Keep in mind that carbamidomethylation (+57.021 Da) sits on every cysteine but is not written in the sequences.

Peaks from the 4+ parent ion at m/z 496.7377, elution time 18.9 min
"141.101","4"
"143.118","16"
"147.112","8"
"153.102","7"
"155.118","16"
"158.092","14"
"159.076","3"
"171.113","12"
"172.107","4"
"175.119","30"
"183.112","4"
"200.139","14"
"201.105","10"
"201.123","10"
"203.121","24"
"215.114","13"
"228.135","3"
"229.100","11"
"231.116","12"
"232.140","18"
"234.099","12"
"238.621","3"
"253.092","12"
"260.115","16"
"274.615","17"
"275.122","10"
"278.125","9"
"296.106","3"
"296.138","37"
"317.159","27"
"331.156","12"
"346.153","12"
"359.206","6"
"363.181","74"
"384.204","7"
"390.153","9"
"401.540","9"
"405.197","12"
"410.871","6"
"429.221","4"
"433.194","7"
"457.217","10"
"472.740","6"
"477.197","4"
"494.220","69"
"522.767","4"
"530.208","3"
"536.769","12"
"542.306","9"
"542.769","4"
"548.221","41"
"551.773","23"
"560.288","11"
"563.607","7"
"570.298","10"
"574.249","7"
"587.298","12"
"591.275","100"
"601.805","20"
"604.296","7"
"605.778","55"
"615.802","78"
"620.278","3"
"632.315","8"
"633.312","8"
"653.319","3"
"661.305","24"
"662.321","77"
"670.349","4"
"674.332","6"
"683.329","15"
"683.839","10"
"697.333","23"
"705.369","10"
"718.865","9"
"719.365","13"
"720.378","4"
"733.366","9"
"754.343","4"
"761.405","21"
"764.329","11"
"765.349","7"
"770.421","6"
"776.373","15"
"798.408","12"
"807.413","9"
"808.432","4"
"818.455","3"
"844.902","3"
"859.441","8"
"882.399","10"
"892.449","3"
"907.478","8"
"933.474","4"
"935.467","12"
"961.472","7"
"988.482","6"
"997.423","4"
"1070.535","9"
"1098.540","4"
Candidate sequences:
  GTHHDIIGRDQYPMMGR (99%)
Formula: C83H130N28O25S2
Monoisotopic mass: 1982.9203 Da
Precursor error: +0.7 ppm
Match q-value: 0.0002
Precursor neutral mass: 1982.922 Da
Interpreted peaks: int. IG-CO = 143.118; y1-NH3 = 158.092; b2 = 159.076; int. IG = 171.113; y1 = 175.119; int. PM-CO = 201.105; y2-NH3 = 215.114; int. PM = 229.100; y2 = 232.140; int. HD = 253.092; b5^2 = 274.615; b3-H2O = 278.125; b3 = 296.138; b6^2 = 331.156; y3-NH3 = 346.153; y3 = 363.181; int. HHD = 390.153; a4 = 405.197; b11^3 = 410.871; b4 = 433.194; y15^4 = 457.217; y4-NH3 = 477.197; y4 = 494.220; b5-H2O = 530.208; b10-H2O^2 = 542.769; b5 = 548.221; b10^2 = 551.773; y14^3 = 563.607; y5-NH3 = 574.249; y5 = 591.275; y10^2 = 605.778; b11^2 = 615.802; a6 = 633.312; y11-H2O^2 = 653.319; b6 = 661.305; y11^2 = 662.321; b12^2 = 697.333; y12^2 = 718.865; y12^2 iso1 = 719.365; y6 = 754.343; y13^2 = 776.373; y14^2 = 844.902; y7 = 882.399; y8 = 997.423

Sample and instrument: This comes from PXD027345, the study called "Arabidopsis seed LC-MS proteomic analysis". Taxon: Arabidopsis thaliana. Freeze-dried seeds extracted in Tris/sucrose/KCl/MgCl2 buffer with cycloheximide and chloramphenicol; chloroform/methanol precipitation; tryptic digest; Oasis HLB SPE cleanup; nanoAcquity 2-D UPLC coupled to Q Exactive HF. Experimental condition: strain: Columbia-0; material: germinating seeds; genotype: wild type; extract: total protein, chloroform/methanol precipitation, tryptic digest. Proteolytic enzyme: trypsin. The fragmentation method was HCD, and the measurements were made on Q Exactive HF.